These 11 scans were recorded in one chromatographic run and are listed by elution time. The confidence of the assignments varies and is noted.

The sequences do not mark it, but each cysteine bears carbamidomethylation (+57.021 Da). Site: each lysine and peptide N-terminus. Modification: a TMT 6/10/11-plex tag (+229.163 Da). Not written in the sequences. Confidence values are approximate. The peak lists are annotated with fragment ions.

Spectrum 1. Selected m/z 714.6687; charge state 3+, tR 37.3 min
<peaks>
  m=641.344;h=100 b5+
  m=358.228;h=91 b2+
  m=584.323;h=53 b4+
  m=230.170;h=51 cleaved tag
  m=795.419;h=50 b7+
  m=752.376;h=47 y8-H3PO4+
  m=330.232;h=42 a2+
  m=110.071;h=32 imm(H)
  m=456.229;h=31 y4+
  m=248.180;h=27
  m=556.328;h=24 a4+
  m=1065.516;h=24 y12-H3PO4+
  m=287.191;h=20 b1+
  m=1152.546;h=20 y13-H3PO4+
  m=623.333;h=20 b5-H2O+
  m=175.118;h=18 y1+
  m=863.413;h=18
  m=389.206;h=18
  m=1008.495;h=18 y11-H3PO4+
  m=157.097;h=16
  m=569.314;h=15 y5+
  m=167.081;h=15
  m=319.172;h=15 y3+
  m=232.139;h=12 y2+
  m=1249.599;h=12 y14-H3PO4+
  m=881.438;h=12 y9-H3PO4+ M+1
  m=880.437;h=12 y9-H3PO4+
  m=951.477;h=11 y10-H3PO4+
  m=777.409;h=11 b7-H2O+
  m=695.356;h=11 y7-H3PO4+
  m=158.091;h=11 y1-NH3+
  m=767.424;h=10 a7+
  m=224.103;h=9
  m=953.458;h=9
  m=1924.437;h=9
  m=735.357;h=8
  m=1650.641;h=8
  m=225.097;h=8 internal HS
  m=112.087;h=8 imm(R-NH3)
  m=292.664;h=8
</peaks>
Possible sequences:
- GAPEGPGPSGGAQGGS[Phospho]IHSGR	99%
Modifications: phosphorylation on S16 | Stretches of unproven order: P3-E4, P6-G7, P8-S16

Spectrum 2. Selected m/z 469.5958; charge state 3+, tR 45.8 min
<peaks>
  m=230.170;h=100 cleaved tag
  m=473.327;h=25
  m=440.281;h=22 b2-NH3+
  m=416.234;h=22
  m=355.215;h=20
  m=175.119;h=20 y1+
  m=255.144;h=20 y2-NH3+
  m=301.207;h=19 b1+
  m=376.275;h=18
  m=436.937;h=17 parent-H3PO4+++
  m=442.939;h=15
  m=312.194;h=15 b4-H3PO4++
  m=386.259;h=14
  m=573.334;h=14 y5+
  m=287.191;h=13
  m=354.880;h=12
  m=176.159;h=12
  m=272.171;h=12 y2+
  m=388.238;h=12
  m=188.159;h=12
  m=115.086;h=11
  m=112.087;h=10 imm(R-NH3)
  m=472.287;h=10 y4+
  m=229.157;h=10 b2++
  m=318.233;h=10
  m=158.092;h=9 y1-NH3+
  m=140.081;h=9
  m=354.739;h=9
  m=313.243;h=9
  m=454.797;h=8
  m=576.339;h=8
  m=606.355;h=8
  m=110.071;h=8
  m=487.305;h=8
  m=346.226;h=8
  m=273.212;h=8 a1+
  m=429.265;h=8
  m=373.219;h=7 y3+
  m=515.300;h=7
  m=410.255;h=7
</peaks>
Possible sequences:
- ARPS[Phospho]LTVTPR	99%
Modifications: phosphorylation on S4 | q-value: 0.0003 | Stretches of unproven order: P3-L5

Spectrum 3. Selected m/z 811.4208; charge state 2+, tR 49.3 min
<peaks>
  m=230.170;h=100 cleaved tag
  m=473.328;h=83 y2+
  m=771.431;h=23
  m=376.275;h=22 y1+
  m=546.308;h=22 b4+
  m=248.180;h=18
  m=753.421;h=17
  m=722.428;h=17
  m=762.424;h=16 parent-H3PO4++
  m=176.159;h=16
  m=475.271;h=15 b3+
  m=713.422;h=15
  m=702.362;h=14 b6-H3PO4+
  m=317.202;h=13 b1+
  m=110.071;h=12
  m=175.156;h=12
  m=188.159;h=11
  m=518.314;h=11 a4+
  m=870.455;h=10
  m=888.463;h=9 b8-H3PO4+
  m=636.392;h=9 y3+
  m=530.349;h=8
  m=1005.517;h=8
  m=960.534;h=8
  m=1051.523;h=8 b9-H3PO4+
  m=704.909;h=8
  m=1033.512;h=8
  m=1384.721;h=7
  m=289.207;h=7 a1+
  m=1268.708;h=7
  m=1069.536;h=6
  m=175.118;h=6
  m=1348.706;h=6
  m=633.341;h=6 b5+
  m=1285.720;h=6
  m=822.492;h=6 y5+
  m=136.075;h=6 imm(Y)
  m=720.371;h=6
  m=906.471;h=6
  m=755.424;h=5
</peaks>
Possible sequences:
- SGTASS[Phospho]VSYPK	45%
- SGTASSVS[Phospho]YPK	45%
Too few site-determining ions to place the modification firmly.

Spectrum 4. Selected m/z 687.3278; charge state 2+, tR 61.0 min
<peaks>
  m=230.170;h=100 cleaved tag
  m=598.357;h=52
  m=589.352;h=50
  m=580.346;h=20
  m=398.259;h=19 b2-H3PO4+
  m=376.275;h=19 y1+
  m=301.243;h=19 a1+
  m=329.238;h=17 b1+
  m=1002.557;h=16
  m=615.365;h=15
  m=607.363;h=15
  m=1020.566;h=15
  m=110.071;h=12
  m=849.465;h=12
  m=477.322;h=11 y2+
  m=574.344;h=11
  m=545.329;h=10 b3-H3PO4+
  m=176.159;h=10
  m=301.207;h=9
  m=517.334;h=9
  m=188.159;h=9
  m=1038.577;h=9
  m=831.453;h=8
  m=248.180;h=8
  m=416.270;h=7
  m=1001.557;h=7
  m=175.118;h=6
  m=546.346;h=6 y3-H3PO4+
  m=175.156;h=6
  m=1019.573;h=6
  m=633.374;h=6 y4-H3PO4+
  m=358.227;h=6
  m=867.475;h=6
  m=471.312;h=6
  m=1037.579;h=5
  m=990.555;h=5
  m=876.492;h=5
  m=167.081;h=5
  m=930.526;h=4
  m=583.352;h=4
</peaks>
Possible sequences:
- VS[Phospho]FSS[Phospho]TK	70%
- VS[Phospho]FS[Phospho]STK	15%
- VSFS[Phospho]S[Phospho]TK	5%
Too few site-determining ions to place the modification firmly.

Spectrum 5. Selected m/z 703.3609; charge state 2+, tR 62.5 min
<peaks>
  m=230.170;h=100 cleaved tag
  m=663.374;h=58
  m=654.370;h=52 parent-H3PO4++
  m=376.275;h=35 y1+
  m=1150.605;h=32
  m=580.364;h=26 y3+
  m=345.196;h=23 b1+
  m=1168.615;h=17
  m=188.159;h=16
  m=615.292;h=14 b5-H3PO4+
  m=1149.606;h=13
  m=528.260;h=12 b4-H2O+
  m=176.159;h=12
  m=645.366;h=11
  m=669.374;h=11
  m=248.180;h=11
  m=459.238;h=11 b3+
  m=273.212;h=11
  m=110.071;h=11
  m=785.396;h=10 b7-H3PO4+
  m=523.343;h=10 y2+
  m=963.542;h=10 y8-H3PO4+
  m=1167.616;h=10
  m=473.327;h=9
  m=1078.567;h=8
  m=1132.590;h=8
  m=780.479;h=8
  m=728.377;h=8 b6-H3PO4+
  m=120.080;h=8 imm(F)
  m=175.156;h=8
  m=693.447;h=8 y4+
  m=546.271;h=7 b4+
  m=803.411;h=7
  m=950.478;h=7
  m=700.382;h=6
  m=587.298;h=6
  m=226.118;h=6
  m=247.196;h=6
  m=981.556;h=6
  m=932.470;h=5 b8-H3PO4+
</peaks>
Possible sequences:
- DGGSS[Phospho]LGFK	50%
- DGGS[Phospho]SLGFK	45%
Too few site-determining ions to place the modification firmly.

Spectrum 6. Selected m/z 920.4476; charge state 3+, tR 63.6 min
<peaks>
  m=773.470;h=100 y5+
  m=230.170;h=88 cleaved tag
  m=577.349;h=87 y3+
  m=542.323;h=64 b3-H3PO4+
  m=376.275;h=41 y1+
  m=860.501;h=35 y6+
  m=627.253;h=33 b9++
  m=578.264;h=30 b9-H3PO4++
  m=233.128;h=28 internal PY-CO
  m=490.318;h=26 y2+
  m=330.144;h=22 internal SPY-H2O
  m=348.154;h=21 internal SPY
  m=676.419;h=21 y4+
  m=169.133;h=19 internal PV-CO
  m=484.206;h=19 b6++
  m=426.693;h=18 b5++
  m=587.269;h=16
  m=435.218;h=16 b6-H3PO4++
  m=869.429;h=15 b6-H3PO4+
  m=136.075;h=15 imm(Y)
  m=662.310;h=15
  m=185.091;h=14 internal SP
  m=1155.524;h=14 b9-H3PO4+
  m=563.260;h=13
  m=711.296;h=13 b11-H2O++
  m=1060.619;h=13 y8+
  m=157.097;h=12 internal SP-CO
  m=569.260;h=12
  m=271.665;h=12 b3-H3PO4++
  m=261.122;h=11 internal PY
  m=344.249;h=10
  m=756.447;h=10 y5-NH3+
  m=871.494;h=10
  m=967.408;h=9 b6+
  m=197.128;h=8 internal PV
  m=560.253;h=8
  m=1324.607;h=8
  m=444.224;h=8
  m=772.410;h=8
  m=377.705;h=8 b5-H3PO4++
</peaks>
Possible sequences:
- RSS[Phospho]PDDGNDVSPYSLSPVSNK	80%
- RS[Phospho]SPDDGNDVSPYSLSPVSNK	15%
Too few site-determining ions to place the modification firmly.

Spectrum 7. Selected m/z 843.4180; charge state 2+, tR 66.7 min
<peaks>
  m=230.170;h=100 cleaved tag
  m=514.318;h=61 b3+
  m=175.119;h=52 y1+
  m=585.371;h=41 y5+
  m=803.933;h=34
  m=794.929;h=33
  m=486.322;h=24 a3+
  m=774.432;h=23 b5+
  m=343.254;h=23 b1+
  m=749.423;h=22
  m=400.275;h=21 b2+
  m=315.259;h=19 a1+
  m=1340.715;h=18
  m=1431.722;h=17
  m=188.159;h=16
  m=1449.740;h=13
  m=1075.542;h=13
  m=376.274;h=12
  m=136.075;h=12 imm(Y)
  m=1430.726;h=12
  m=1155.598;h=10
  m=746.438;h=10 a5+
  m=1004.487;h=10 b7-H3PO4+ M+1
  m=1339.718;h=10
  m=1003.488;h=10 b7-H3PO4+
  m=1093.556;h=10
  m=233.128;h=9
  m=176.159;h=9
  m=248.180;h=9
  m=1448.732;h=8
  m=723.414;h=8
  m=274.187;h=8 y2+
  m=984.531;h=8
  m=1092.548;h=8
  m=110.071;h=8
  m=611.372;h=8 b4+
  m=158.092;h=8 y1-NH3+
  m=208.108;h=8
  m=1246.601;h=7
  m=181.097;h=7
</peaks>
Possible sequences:
- LGNPYCS[Phospho]PTLVR	99%
Modifications: phosphorylation on S7 | Stretches of unproven order: C6-S7, P8-L10

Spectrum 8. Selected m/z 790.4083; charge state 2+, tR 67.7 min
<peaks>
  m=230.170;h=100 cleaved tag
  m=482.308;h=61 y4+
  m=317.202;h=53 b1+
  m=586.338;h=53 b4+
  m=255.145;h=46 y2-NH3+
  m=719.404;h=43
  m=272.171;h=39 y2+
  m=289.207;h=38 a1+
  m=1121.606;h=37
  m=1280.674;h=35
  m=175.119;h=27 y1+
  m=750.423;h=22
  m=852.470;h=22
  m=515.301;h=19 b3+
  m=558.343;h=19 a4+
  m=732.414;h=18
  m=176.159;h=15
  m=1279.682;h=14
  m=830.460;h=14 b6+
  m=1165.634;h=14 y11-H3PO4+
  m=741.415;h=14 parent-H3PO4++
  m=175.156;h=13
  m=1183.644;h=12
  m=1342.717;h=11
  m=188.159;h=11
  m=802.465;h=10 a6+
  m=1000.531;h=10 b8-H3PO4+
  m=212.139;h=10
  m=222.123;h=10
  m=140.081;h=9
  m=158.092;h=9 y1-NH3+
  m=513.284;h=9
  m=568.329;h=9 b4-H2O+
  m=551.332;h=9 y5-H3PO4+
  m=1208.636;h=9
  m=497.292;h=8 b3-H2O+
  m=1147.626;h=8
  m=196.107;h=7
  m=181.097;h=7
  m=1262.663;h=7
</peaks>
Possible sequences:
- SPTAPFTS[Phospho]PLPR	98%
Modifications: phosphorylation on S8 | Stretches of unproven order: P2-T3, P5-F6, T7-S8, P9-L10

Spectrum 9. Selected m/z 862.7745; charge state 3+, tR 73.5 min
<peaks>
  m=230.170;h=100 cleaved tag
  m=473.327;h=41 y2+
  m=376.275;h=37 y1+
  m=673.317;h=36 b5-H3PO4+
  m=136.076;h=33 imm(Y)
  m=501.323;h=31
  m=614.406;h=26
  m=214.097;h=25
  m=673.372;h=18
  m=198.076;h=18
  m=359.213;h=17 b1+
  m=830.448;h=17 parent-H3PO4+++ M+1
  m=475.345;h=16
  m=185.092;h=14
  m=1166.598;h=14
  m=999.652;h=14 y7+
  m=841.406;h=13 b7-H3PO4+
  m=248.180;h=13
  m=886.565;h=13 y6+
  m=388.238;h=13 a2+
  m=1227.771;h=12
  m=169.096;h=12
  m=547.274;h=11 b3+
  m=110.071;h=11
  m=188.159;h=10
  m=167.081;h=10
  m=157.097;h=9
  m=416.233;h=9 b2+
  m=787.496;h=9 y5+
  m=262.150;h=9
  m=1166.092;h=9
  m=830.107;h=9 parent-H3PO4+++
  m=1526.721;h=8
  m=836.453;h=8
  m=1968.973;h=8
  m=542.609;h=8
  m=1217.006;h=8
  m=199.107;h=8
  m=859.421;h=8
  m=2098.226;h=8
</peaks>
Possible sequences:
- EGMGS[Phospho]PAYEQDLIVASRPK	85%
- EGMGSPAY[Phospho]EQDLIVASRPK	15%
Too few site-determining ions to place the modification firmly.
Modifications: phosphorylation on S5 | Stretches of unproven order: G4-L12, A15-R17

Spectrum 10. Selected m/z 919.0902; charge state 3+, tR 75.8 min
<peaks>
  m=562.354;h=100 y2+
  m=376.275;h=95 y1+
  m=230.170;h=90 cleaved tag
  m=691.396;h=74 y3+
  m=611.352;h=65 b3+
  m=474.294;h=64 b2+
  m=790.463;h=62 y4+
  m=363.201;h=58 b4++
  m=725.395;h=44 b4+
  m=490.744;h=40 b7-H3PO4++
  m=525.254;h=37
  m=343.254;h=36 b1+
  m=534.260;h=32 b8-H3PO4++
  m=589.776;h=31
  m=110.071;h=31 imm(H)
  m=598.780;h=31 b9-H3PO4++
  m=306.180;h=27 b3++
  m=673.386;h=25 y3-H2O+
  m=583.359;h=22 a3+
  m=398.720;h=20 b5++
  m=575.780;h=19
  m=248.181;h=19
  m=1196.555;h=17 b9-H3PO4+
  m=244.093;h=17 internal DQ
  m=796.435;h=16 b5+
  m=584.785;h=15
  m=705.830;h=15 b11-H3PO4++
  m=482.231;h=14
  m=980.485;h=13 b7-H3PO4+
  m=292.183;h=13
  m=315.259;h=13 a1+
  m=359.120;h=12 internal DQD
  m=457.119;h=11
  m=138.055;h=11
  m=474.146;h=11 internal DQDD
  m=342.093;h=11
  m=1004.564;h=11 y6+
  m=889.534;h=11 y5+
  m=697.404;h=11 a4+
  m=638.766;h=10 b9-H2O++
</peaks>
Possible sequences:
- LMHNAS[Phospho]DSEVDQDDVVEWK	95%
- LMHNASDS[Phospho]EVDQDDVVEWK	5%
Too few site-determining ions to place the modification firmly.
Modifications: phosphorylation on S6 | Stretches of unproven order: S6-D13

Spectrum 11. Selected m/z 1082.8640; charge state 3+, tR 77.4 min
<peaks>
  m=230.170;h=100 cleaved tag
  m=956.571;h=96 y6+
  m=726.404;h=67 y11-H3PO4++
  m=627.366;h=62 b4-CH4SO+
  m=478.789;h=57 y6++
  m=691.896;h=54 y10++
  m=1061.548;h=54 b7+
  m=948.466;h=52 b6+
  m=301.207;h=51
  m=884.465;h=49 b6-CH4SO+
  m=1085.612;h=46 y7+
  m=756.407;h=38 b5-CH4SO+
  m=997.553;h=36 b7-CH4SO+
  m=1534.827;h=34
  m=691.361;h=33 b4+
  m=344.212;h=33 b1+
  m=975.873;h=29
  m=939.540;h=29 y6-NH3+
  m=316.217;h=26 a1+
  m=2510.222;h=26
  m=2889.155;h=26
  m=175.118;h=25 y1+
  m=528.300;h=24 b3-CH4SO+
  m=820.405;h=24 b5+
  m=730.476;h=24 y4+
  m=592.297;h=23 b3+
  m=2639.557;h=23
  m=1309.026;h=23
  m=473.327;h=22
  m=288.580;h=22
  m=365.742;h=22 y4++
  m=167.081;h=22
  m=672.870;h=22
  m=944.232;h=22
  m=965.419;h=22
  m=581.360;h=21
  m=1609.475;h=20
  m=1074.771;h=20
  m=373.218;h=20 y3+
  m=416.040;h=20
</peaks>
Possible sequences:
- NM[Oxidation]TVEQLLTGS[Phospho]PTS[Phospho]PTVEPEKPTR	60%
- NM[Oxidation]TVEQLLT[Phospho]GSPTS[Phospho]PTVEPEKPTR	20%
- NM[Oxidation]TVEQLLTGSPT[Phospho]S[Phospho]PTVEPEKPTR	15%
Too few site-determining ions to place the modification firmly.

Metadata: The sample originates from Homo sapiens. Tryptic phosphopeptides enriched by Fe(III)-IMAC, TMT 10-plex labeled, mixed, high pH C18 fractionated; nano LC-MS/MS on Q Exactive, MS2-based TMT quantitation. The protease here was trypsin. Mass spectrometer used: Q Exactive.